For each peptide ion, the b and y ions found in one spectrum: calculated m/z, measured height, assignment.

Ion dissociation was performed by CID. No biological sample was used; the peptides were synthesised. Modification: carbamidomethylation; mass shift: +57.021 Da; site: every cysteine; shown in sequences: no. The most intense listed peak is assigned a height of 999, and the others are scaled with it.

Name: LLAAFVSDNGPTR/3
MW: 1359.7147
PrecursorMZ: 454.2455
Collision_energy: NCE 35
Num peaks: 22
175.119 20 y1
187.113 40 y3^2
215.624 10 y4^2
227.175 250 b2
272.646 50 y5^2
298.213 40 b3
330.159 20 y6^2
369.250 60 b4
373.219 210 y3
423.209 70 y8^2
430.241 150 y4
496.743 60 y9^2
516.318 220 b5
532.262 70 y10^2
544.284 80 y5
567.781 999 y11^2
615.386 260 b6
624.323 90 y12^2
659.311 40 y6
702.419 30 b7
746.343 90 y7
817.445 40 b8

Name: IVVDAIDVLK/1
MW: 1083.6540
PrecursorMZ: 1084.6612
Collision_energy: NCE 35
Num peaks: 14
312.228 20 b3
359.265 70 y3
427.255 130 b4
474.292 240 y4
498.292 300 b5
587.376 90 y5
611.376 310 b6
658.413 470 y6
726.403 999 b7
773.440 160 y7
825.472 559 b8
872.509 140 y8
938.556 140 b9
971.577 20 y9

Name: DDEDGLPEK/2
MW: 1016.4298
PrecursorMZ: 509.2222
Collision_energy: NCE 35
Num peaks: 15
231.061 200 b2
276.155 20 y2
360.104 130 b3
373.208 999 y3
394.195 50 y7^2
451.709 60 y8^2
475.131 150 b4
486.292 150 y4
532.152 40 b5
543.314 230 y5
645.236 629 b6
658.341 390 y6
742.289 20 b7
787.383 370 y7
871.332 60 b8